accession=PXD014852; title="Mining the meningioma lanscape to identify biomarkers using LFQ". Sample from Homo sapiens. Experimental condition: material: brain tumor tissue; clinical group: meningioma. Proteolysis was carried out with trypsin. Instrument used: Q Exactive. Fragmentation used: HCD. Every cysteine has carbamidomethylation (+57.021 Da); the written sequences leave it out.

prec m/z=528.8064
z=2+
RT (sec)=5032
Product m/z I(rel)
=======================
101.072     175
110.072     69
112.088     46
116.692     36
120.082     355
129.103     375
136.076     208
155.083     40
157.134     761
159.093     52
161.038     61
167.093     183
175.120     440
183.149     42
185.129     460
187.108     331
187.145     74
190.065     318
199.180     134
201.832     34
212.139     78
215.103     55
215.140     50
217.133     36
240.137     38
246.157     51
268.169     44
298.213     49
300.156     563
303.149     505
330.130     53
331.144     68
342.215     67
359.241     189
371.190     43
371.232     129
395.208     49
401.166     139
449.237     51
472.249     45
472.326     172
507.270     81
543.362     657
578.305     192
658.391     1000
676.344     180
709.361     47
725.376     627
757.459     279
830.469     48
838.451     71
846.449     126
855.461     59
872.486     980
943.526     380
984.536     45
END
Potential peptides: {"LADVDAILAR": "99%"}
Formula: C46H81N13O15
Calculated monoisotopic mass: 1055.5975 Da
Error: +0.7 ppm
Explained intensity: 59%
Bond coverage: 9 of 9
Source protein: Laminin subunit beta-2 (LAMB2, P55268)
Position in protein: 1566-1575
Precursor neutral mass: 1055.598 Da
Cleavage: one end was not made by the enzyme
Residues whose order the peaks leave open: none
Ion assignments: 658.391 -> y6, 872.486 -> y8, 157.134 -> a2, 543.362 -> y5, 300.156 -> b3, 185.129 -> b2, 175.120 -> y1, 943.526 -> y9, 187.108 -> int DV-CO, 757.459 -> y7, 359.241 -> y3, 472.326 -> y4, 401.166 -> int ADVD, 342.215 -> y3-NH3, 855.461 -> y8-NH3, 215.103 -> int DV, 330.130 -> int DVD, 246.157 -> y2, 298.213 -> int AIL, 112.088 -> R-NH3 immonium